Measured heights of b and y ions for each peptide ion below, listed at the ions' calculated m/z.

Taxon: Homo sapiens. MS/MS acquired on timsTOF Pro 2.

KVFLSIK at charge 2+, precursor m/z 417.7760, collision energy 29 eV
260.197 <435> y2
347.229 <429> y3
375.239 <210> b3
460.313 <645> y4
488.323 <219> b4
575.355 <294> b5
607.381 <999> y5
688.439 <160> b6
706.450 <373> y6

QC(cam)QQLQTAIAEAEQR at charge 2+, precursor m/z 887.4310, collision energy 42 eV
432.220 <999> y3
503.257 <678> y4
632.300 <622> y5
703.337 <835> y6
816.421 <301> y7
887.404 <260> b7
887.458 <335> y8
958.441 <62> b8
988.506 <705> y9
1071.525 <602> b9
1142.562 <376> b10

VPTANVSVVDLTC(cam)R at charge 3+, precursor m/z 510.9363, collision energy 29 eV
197.128 <281> b2
298.176 <306> b3
335.150 <500> y2
369.213 <352> b4
382.192 <398> y6^2+
436.197 <999> y3
483.256 <725> b5
549.281 <946> y4
582.325 <514> b6
664.308 <299> y5
669.357 <369> b7
716.367 <545> y13^2+
763.377 <535> y6
768.425 <331> b8
862.445 <250> y7
867.493 <492> b9
949.477 <211> y8
982.520 <556> b10
1048.546 <236> y9

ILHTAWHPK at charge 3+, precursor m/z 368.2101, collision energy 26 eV
244.166 <710> y2
319.674 <817> y5^2+
364.234 <547> b3
381.224 <559> y3
430.232 <584> b7^2+
438.727 <861> y7^2+
465.282 <836> b4
536.319 <270> b5
567.304 <509> y4
638.341 <999> y5
722.398 <540> b6
739.389 <716> y6
859.457 <308> b7
876.448 <459> y7